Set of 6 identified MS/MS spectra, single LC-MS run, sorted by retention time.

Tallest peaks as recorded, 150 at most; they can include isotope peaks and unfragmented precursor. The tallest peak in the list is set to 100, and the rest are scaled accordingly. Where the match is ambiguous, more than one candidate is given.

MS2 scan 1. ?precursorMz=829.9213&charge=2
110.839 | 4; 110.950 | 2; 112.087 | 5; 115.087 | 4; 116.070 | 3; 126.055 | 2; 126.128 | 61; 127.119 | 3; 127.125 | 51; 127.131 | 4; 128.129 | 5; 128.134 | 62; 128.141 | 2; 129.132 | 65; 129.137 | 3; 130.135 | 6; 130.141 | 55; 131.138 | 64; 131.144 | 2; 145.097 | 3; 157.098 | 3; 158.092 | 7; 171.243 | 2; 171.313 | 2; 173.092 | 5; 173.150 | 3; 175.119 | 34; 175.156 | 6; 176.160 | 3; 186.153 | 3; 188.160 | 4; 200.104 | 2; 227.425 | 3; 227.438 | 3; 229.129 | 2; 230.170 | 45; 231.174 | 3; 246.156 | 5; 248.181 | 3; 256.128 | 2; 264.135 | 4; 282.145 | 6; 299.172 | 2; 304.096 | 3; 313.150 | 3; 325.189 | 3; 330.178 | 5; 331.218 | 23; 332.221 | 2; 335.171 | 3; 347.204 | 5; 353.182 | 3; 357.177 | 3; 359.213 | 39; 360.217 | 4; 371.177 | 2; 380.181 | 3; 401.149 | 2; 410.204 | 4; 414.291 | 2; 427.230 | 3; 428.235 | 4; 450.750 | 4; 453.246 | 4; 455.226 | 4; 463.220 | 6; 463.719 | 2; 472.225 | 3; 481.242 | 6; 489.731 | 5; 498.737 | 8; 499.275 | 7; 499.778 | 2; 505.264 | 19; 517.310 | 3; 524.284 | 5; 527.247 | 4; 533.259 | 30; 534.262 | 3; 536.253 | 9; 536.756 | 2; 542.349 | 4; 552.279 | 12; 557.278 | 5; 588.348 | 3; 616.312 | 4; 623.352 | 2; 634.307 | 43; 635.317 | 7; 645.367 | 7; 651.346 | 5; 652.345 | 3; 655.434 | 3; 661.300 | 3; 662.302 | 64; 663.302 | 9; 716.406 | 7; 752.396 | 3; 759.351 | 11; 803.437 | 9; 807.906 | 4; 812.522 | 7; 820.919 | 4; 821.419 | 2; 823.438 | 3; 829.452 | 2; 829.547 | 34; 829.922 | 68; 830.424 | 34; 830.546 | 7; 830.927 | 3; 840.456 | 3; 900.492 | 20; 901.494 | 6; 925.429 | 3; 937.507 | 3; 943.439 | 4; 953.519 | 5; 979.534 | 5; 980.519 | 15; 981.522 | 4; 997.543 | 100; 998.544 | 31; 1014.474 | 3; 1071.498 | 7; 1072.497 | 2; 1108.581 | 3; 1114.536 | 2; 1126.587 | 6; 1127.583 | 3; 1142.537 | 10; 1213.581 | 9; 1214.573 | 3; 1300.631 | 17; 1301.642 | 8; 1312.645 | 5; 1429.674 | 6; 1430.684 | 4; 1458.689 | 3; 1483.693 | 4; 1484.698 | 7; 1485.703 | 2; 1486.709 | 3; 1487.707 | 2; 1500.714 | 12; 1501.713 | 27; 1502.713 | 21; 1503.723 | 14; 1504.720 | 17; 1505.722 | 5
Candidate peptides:
  [+229.1629]-EC[+71.0371]EPPSAGAAVTAR, probable, 90%
Measured neutral mass: 1657.828 Da
Peak annotations: 997.543 [y11]; 829.922 [p^2+]; 129.132 [reporter ion]; 131.138 [reporter ion]; 662.302 [b3]; 128.134 [reporter ion]; 126.128 [reporter ion]; 130.141 [reporter ion]; 127.125 [reporter ion]; 230.170 [cleaved tag]; 634.307 [a3]; 359.213 [b1]; 175.119 [y1]; 830.424 [p^2+ M+1]; 998.544 [y11 M+1]; 533.259 [b2]; 331.218 [a1]; 900.492 [y10]; 505.264 [a2]; 1300.631 [y13]; 980.519 [y11-NH3]; 759.351 [b4]; 1142.537 [b9]; 663.302 [b3 M+1]; 803.437 [y9]; 1213.581 [b10]; 1301.642 [y13 M+1]; 158.092 [y1-NH3]; 716.406 [y8]; 1071.498 [b8]; 645.367 [y7]; 499.275 [y11^2+]; 130.135 [reporter ion]; 481.242 [internal PPSAGA]; 1126.587 [y12]; 901.494 [y10 M+1]; 282.145 [internal PPS]; 330.178 [y3-NH3]; 246.156 [y2]; 1312.645 [b11]; 128.129 [reporter ion]; 173.092 [internal TA]; 979.534 [y11-H2O]; 347.204 [y3]; 112.087 [imm R-NH3]; 943.439 [b6]; 410.204 [internal PPSAG]; 981.522 [y11-NH3 M+1]; 360.217 [b1 M+1]; 450.750 [y10^2+]; 264.135 [internal PPS-H2O]; 455.226 [internal PSAGAA]; 820.919 [p-H2O^2+]; 127.131 [reporter ion]; 304.096 [internal C[+71.0371]E]; 1014.474 [b7]; 830.927 [p^2+ M+2]; 1108.581 [y12-H2O]; 534.262 [b2 M+1]; 517.310 [y5]; 129.137 [reporter ion]; 145.097 [internal TA-CO]; 1127.583 [y12 M+1]; 313.150 [internal PSAG]; 588.348 [y6]; 231.174 [cleaved tag M+1]; 127.119 [reporter ion]; 925.429 [b6-H2O]; 353.182 [internal PPSA]; 229.129 [y2-NH3]; 200.104 [internal AGA]; 299.172 [internal GAAV]; 499.778 [y11^2+ M+1]; 401.149 [internal C[+71.0371]EP]; 1072.497 [b8 M+1]; 1114.536 [a9]; 332.221 [a1 M+1]; 128.141 [reporter ion]; 821.419 [p-H2O^2+ M+1]; 131.144 [reporter ion]; 256.128 [internal PSA]

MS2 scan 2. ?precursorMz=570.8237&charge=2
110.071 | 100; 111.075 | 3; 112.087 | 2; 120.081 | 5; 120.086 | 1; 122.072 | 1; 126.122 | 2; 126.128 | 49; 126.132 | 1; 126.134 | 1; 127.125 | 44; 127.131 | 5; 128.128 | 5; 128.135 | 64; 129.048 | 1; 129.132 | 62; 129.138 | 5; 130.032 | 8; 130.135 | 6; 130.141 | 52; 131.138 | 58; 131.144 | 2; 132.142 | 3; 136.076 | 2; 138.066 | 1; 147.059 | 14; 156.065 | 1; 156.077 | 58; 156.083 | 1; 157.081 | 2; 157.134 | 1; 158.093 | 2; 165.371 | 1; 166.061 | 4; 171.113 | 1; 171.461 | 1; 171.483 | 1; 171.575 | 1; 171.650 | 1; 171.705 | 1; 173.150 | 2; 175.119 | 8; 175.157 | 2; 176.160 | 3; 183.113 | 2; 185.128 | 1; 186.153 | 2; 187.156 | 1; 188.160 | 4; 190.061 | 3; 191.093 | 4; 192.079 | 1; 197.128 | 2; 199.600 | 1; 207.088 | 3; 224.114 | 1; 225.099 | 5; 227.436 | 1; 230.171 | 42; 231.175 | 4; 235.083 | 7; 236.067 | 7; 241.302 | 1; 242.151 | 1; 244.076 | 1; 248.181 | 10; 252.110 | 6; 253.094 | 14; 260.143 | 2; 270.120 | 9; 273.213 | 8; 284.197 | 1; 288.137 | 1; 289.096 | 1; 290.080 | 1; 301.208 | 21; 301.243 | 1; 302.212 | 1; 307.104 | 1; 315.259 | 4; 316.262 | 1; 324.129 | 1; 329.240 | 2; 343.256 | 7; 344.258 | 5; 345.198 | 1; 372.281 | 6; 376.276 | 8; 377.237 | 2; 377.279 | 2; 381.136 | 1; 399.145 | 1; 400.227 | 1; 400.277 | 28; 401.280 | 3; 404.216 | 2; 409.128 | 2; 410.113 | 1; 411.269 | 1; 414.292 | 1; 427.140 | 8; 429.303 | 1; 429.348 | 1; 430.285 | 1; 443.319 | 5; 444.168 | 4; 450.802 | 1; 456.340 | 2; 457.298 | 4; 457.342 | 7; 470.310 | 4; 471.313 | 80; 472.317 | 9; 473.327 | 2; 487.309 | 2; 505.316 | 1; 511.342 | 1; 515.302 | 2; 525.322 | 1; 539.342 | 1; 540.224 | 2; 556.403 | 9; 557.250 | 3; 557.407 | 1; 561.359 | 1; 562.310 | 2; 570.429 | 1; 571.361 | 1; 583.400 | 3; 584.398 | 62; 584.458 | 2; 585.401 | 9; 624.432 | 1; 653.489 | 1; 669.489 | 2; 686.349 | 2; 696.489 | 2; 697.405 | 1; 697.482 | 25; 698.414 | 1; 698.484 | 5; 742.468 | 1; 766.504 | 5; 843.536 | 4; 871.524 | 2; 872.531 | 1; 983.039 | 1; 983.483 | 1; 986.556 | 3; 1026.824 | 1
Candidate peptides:
  [+229.1629]-AVAILC[+71.0371]NH, probable, 90%
Measured neutral mass: 1139.633 Da
Peak annotations: 110.071 [imm H]; 471.313 [b3]; 128.135 [reporter ion]; 129.132 [reporter ion]; 584.398 [b4]; 131.138 [reporter ion]; 156.077 [y1]; 130.141 [reporter ion]; 126.128 [reporter ion]; 127.125 [reporter ion]; 230.171 [cleaved tag]; 400.277 [b2]; 697.482 [b5]; 301.208 [b1]; 253.094 [y2-NH3]; 585.401 [b4 M+1]; 472.317 [b3 M+1]; 270.120 [y2]; 556.403 [a4]; 273.213 [a1]; 427.140 [y3-NH3]; 372.281 [a2]; 252.110 [y2-H2O]; 130.135 [reporter ion]; 443.319 [a3]; 127.131 [reporter ion]; 128.128 [reporter ion]; 698.484 [b5 M+1]; 129.138 [reporter ion]; 231.175 [cleaved tag M+1]; 843.536 [a6]; 444.168 [y3]; 111.075 [imm H M+1]; 401.280 [b2 M+1]; 557.250 [y4]; 132.142 [reporter ion M+1]; 540.224 [y4-NH3]; 260.143 [internal LC[+71.0371]-CO]; 562.310 [p-NH3^2+]; 669.489 [a5]; 131.144 [reporter ion]; 871.524 [b6]; 157.081 [y1 M+1]; 126.122 [reporter ion]; 284.197 [internal VAI]; 302.212 [b1 M+1]; 157.134 [internal AI-CO]; 557.407 [a4 M+1]; 138.066 [y1-H2O]; 126.134 [reporter ion]; 171.113 [internal VA]; 289.096 [internal C[+71.0371]N]; 185.128 [internal AI]; 872.531 [b6 M+1]; 126.132 [reporter ion]; 288.137 [internal LC[+71.0371]]

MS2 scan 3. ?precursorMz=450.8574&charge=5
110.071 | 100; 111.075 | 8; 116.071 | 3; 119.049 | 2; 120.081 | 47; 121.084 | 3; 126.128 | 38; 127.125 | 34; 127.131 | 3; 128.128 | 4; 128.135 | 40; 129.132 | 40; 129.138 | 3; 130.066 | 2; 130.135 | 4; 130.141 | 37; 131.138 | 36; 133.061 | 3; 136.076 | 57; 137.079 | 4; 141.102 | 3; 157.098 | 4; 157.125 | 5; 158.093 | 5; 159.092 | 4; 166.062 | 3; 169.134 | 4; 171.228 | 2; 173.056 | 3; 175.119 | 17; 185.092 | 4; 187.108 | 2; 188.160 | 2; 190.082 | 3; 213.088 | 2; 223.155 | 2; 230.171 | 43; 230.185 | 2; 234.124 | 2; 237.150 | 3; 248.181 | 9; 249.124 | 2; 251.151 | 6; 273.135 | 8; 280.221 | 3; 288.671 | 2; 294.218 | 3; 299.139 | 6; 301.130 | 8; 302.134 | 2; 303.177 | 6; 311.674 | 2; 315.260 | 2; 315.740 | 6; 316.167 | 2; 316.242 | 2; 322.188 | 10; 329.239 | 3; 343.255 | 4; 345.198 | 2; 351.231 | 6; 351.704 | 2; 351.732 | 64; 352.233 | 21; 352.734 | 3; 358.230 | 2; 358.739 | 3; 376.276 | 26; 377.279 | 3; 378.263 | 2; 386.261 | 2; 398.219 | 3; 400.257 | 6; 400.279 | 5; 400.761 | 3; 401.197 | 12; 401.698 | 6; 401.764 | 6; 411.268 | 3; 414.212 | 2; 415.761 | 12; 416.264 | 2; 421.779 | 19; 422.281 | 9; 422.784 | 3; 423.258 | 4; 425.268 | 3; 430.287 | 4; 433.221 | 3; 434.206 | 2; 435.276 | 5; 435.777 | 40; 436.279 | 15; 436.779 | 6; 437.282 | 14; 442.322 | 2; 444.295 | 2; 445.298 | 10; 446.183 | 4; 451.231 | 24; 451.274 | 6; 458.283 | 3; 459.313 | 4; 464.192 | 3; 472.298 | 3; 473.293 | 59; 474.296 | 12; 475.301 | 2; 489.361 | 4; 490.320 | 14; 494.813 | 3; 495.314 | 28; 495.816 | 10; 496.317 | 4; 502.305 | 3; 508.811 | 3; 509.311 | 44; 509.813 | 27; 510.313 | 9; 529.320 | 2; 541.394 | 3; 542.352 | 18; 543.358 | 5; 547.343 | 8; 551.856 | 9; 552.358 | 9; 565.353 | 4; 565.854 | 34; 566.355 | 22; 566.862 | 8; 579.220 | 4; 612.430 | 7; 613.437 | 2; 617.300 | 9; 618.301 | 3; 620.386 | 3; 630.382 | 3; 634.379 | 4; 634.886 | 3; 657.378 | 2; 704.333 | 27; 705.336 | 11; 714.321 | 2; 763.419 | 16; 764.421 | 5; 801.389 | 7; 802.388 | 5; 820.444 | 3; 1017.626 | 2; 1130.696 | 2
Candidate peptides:
  (tmt)-K(tmt)DPAFLHYYDPS(-h2o)K(tmt), probable, 90%
Measured neutral mass: 2249.251 Da
Peak annotations: 110.071 [imm H]; 351.732 [b2^2+]; 136.076 [imm Y]; 120.081 [imm F]; 509.311 [b5^2+]; 230.171 [cleaved tag]; 128.135 [reporter ion]; 129.132 [reporter ion]; 435.777 [b4^2+]; 126.128 [reporter ion]; 130.141 [reporter ion]; 131.138 [reporter ion]; 127.125 [reporter ion]; 565.854 [b6^2+]; 509.813 [b5^2+ M+1]; 376.276 [y1]; 566.355 [b6^2+ M+1]; 352.233 [b2^2+ M+1]; 542.352 [y3]; 436.279 [b4^2+ M+1]; 445.298 [y2]; 510.313 [b5^2+ M+2]; 273.135 [internal HY-CO]; 111.075 [imm H M+1]; 301.130 [internal HY]; 400.257 [b3^2+]; 436.779 [b4^2+ M+2]; 251.151 [internal LH]; 543.358 [y3 M+1]; 137.079 [imm Y M+1]; 579.220 [internal HYYD]; 128.128 [reporter ion]; 634.379 [b7^2+]; 423.258 [b7^3+]; 130.135 [reporter ion]; 185.092 [internal DP-CO]; 121.084 [imm F M+1]; 129.138 [reporter ion]; 398.219 [internal FLH]; 352.734 [b2^2+ M+2]; 464.192 [internal HYY]; 820.444 [y5]; 634.886 [b7^2+ M+1]; 127.131 [reporter ion]; 377.279 [y1 M+1]; 294.218 [b1^2+]; 400.761 [b3^2+ M+1]; 657.378 [y4]; 1130.696 [b6]; 302.134 [internal HY M+1]; 316.167 [internal PAF]; 213.088 [internal DP]; 414.212 [internal LHY]; 223.155 [y2^2+]

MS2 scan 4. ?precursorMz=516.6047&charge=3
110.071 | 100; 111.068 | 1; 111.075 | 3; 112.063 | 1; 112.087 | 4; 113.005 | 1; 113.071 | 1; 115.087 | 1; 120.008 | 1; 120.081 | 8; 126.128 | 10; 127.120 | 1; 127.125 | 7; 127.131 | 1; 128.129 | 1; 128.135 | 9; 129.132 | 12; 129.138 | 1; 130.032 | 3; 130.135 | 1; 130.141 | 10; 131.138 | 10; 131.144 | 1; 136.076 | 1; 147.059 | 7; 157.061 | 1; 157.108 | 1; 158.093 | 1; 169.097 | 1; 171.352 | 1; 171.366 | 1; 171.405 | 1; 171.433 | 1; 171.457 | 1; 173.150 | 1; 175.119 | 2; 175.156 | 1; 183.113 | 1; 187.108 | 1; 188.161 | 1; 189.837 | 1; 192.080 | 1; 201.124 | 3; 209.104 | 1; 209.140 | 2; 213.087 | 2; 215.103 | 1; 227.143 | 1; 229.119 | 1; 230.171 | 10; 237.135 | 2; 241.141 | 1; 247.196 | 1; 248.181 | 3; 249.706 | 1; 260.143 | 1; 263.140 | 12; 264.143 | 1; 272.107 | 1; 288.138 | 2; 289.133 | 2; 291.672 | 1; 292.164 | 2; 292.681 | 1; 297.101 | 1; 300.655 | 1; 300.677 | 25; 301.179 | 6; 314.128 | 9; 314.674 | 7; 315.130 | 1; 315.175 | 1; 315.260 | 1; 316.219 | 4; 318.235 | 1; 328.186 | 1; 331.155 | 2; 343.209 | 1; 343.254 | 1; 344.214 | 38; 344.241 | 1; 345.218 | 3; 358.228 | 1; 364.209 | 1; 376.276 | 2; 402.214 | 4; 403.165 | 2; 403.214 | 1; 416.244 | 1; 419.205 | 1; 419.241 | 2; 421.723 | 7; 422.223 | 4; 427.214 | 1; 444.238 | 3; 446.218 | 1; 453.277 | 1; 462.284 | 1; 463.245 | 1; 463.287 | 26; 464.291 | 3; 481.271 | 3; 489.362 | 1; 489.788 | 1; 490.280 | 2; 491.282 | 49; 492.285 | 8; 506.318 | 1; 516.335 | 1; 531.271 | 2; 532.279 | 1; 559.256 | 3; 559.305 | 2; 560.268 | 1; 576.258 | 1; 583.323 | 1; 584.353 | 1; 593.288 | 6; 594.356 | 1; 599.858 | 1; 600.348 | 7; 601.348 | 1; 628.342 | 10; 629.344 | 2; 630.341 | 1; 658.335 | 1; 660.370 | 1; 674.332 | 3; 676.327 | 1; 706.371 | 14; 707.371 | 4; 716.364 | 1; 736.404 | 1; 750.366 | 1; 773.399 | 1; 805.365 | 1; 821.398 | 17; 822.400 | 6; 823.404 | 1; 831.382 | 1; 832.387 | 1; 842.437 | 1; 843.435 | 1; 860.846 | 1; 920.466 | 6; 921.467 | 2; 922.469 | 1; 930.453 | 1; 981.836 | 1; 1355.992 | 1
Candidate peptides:
  [+229.1629]-NFHVDLC[+71.0371]RPF, probable, 90%
Measured neutral mass: 1546.792 Da
Peak annotations: 110.071 [imm H]; 491.282 [b2]; 344.214 [b1]; 463.287 [a2]; 821.398 [y6]; 706.371 [y5]; 129.132 [reporter ion]; 263.140 [y2]; 131.138 [reporter ion]; 230.171 [cleaved tag]; 130.141 [reporter ion]; 628.342 [b3]; 126.128 [reporter ion]; 128.135 [reporter ion]; 492.285 [b2 M+1]; 120.081 [imm F]; 127.125 [reporter ion]; 600.348 [a3]; 314.674 [b3^2+]; 421.723 [b5^2+]; 920.466 [y7]; 822.400 [y6 M+1]; 593.288 [y4]; 112.087 [imm R-NH3]; 402.214 [y3-NH3]; 422.223 [b5^2+ M+1]; 316.219 [a1]; 707.371 [y5 M+1]; 111.075 [imm H M+1]; 464.291 [a2 M+1]; 201.124 [internal DL-CO]; 345.218 [b1 M+1]; 444.238 [internal LC[+71.0371]R]; 419.241 [y3]; 331.155 [internal C[+71.0371]R]; 403.165 [internal DLC[+71.0371]]; 237.135 [internal HV]; 209.140 [internal HV-CO]; 288.138 [internal LC[+71.0371]]; 629.344 [b3 M+1]; 921.467 [y7 M+1]; 264.143 [y2 M+1]; 215.103 [internal VD]; 364.209 [b4^2+]; 601.348 [a3 M+1]; 630.341 [b3 M+2]; 131.144 [reporter ion]; 260.143 [internal LC[+71.0371]-CO]; 127.131 [reporter ion]; 130.135 [reporter ion]; 315.175 [b3^2+ M+1]; 842.437 [b5]; 328.186 [internal VDL]; 823.404 [y6 M+2]; 576.258 [y4-NH3]; 187.108 [internal VD-CO]; 229.119 [internal DL]; 129.138 [reporter ion]; 127.120 [reporter ion]; 128.129 [reporter ion]; 922.469 [y7 M+2]; 843.435 [b5 M+1]; 403.214 [y3-NH3 M+1]

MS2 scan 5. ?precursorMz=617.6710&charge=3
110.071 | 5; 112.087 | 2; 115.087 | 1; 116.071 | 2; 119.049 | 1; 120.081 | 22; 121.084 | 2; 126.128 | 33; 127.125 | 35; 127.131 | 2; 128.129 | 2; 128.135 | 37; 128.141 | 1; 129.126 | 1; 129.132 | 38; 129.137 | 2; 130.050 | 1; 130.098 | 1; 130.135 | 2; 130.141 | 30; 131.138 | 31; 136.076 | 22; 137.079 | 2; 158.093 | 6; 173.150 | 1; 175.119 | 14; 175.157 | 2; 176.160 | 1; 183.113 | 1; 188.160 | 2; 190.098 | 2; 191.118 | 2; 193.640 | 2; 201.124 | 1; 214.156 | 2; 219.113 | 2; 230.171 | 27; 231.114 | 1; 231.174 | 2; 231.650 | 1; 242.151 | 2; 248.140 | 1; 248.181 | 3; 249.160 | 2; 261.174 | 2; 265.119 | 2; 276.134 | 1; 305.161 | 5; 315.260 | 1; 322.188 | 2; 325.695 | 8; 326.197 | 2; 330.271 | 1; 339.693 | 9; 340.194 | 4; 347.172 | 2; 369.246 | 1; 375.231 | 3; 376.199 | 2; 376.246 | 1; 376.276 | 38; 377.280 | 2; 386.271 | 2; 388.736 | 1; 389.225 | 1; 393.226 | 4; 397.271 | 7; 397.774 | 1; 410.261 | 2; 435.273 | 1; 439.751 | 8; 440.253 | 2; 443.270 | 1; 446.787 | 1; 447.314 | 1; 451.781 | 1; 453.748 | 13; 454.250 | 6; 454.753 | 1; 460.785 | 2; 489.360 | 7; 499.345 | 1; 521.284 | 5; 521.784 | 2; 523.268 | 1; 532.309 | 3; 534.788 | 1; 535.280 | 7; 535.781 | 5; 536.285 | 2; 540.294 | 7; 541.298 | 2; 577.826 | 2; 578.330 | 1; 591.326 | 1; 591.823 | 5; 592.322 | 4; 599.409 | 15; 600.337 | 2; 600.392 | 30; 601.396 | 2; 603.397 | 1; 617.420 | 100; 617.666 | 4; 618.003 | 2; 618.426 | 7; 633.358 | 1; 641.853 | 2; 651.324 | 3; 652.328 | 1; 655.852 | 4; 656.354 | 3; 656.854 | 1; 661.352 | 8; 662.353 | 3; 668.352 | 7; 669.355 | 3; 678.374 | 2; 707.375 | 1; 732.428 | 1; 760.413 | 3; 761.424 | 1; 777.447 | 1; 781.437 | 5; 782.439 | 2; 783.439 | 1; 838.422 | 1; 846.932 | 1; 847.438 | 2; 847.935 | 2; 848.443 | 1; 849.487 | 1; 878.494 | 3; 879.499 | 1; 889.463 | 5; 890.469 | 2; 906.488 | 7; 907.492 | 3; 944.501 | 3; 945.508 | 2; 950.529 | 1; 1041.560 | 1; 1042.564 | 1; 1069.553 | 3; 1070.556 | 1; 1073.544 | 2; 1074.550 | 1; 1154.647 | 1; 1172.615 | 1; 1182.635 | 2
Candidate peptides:
  (tmt)-RYEVEYLQFAFR with an M+1 precursor, probable, 90%
Measured neutral mass: 1849.991 Da (M+1 peak)
Peak annotations: 129.132 [reporter ion]; 128.135 [reporter ion]; 127.125 [reporter ion]; 126.128 [reporter ion]; 131.138 [reporter ion]; 130.141 [reporter ion]; 230.171 [cleaved tag]; 136.076 [imm Y]; 120.081 [imm F]; 175.119 [y1]; 453.748 [b5^2+]; 339.693 [b3^2+]; 661.352 [b3-NH3]; 535.280 [b6^2+]; 906.488 [b5]; 540.294 [y4]; 668.352 [y5]; 454.250 [b5^2+ M+1]; 158.093 [y1-NH3]; 781.437 [y6]; 305.161 [y2-NH3]; 889.463 [b5-NH3]; 535.781 [b6^2+ M+1]; 591.823 [b7^2+]; 655.852 [b8^2+]; 592.322 [b7^2+ M+1]; 393.226 [y3]; 340.194 [b3^2+ M+1]; 669.355 [y5 M+1]; 651.324 [y10^2+]; 656.354 [b8^2+ M+1]; 907.492 [b5 M+1]; 878.494 [a5]; 1069.553 [b6]; 760.413 [b4-NH3]; 944.501 [y7]; 662.353 [b3-NH3 M+1]; 532.309 [b2-NH3]; 782.439 [y6 M+1]; 121.084 [imm F M+1]; 678.374 [b3]; 191.118 [internal FA-CO]; 130.135 [reporter ion]; 1073.544 [y8]; 193.640 [b1^2+]; 128.129 [reporter ion]; 536.285 [b6^2+ M+2]; 890.469 [b5-NH3 M+1]; 137.079 [imm Y M+1]; 541.298 [y4 M+1]; 945.508 [y7 M+1]; 242.151 [internal LQ]; 231.174 [cleaved tag M+1]; 129.137 [reporter ion]; 376.199 [y3-NH3]; 214.156 [internal LQ-CO]; 1182.635 [b7]; 386.271 [b1]; 219.113 [internal FA]; 112.087 [imm R-NH3]; 322.188 [y2]; 347.172 [internal QFA]; 127.131 [reporter ion]; 1042.564 [a6 M+1]; 1041.560 [a6]; 454.753 [b5^2+ M+2]; 276.134 [internal QF]; 523.268 [y4-NH3]; 1074.550 [y8 M+1]; 1154.647 [a7]; 1070.556 [b6 M+1]; 248.140 [internal QF-CO]; 879.499 [a5 M+1]; 783.439 [y6 M+2]; 777.447 [b4]; 761.424 [b4-NH3 M+1]; 128.141 [reporter ion]; 129.126 [reporter ion]; 389.225 [b4^2+]; 656.854 [b8^2+ M+2]; 1172.615 [y9]

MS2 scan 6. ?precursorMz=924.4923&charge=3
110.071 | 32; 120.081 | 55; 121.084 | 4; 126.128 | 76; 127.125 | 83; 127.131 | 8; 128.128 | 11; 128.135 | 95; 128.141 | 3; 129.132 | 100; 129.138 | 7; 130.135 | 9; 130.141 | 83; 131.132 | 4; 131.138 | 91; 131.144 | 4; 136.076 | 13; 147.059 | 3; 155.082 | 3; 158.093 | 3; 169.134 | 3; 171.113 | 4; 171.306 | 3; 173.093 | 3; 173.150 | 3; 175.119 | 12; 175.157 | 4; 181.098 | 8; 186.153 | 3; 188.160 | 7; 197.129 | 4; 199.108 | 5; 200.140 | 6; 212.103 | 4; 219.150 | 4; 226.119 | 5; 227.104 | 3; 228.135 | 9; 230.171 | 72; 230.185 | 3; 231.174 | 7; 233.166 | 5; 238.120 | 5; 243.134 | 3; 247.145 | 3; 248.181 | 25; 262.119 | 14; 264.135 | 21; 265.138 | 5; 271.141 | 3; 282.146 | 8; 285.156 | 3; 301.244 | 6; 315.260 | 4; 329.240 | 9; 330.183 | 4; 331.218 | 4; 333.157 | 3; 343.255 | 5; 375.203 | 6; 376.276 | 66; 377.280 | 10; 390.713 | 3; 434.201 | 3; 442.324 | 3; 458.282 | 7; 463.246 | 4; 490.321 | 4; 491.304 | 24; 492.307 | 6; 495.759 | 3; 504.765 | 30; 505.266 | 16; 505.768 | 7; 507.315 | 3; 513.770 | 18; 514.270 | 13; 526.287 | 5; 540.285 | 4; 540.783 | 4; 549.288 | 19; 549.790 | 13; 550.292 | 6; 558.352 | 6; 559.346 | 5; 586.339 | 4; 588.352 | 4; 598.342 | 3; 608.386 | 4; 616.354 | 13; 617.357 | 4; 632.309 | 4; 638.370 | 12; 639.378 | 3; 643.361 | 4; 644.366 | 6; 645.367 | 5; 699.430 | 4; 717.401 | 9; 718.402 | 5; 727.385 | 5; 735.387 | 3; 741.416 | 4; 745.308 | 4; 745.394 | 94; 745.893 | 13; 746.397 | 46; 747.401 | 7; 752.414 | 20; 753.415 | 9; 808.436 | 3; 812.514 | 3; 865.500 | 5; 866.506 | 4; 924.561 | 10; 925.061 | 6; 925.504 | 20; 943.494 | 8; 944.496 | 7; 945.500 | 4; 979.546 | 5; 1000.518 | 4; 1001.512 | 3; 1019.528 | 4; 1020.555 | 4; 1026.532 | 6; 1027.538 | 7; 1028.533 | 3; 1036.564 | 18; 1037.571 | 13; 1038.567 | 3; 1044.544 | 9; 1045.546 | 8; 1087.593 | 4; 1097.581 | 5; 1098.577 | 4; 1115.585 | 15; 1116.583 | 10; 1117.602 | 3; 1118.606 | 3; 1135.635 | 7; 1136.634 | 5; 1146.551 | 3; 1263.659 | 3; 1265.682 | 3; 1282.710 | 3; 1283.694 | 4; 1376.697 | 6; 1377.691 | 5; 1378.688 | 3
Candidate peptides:
  (tmt)-VEGTEPTTAFNLFVGNLNFN(deam)K(tmt), confident, 99%
Measured neutral mass: 2770.455 Da
Peak annotations: 129.132 [reporter ion]; 128.135 [reporter ion]; 745.394 [b5]; 131.138 [reporter ion]; 130.141 [reporter ion]; 127.125 [reporter ion]; 126.128 [reporter ion]; 230.171 [cleaved tag]; 376.276 [y1]; 120.081 [imm F]; 746.397 [b5 M+1]; 491.304 [y2]; 752.414 [y4]; 1036.564 [y7]; 1115.585 [b9]; 262.119 [internal FN]; 1037.571 [y7 M+1]; 616.354 [b4]; 638.370 [y3]; 128.128 [reporter ion]; 377.280 [y1 M+1]; 1116.583 [b9 M+1]; 1044.544 [b8]; 130.135 [reporter ion]; 753.415 [y4 M+1]; 717.401 [a5]; 228.135 [internal NL]; 329.240 [b1]; 943.494 [b7]; 181.098 [internal PT-H2O]; 127.131 [reporter ion]; 1045.546 [b8 M+1]; 458.282 [b2]; 747.401 [b5 M+2]; 1135.635 [y8]; 1027.538 [b8-H2O M+1]; 231.174 [cleaved tag M+1]; 129.138 [reporter ion]; 944.496 [b7 M+1]; 375.203 [internal FNL]; 492.307 [y2 M+1]; 1376.697 [b11]; 1026.532 [b8-H2O]; 301.244 [a1]; 200.140 [internal NL-CO]; 727.385 [b5-H2O]; 199.108 [internal PT]; 865.500 [y5]; 1377.691 [b11 M+1]; 718.402 [a5 M+1]; 1097.581 [b9-H2O]; 979.546 [y6]; 1136.634 [y8 M+1]; 617.357 [b4 M+1]; 866.506 [y5 M+1]; 171.113 [internal PT-CO]; 121.084 [imm F M+1]; 131.144 [reporter ion]; 632.309 [internal PTTAFN]; 219.150 [internal FV-CO]; 945.500 [b7 M+2]; 1098.577 [b9-H2O M+1]; 1019.528 [y7-NH3]; 131.132 [reporter ion]; 1087.593 [a9]; 598.342 [b4-H2O]; 1038.567 [y7 M+2]; 1378.688 [b11 M+2]; 227.104 [internal EP]; 333.157 [internal AFN]; 155.082 [internal TA-H2O]; 285.156 [internal GNL]; 173.093 [internal TA]; 1028.533 [b8-H2O M+2]; 247.145 [internal FV]; 639.378 [y3 M+1]; 1282.710 [y9]; 271.141 [internal VGN]; 128.141 [reporter ion]; 735.387 [y4-NH3]; 1265.682 [y9-NH3]; 434.201 [internal TAFN]

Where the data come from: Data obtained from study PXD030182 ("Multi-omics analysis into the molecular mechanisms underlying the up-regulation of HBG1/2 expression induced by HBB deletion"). Taxon: Homo sapiens. The study asks how homozygous knockout of HBB in the human erythroid progenitor cell line HUDEP2 leads to up-regulation of HBG1/2 (fetal globin). Wild-type and HBB-knockout cells (three biological replicates each) were compared by ATAC-seq, RNA-seq, TMT-labelled proteomics and TiO2-enriched phosphoproteomics. FASP trypsin digestion, 6-plex TMT labelling, HPLC peptide fractionation, TiO2 phosphopeptide enrichment; nano-LC (EASY-nLC 1000) C18 gradient with formic acid/acetonitrile, Orbitrap Exploris 480, DDA top-15 HCD. Conditions of this sample: strain: HUDEP2; material: cells; mixed conditions: wild type and HBB knockout. Digested with trypsin. These are HCD spectra.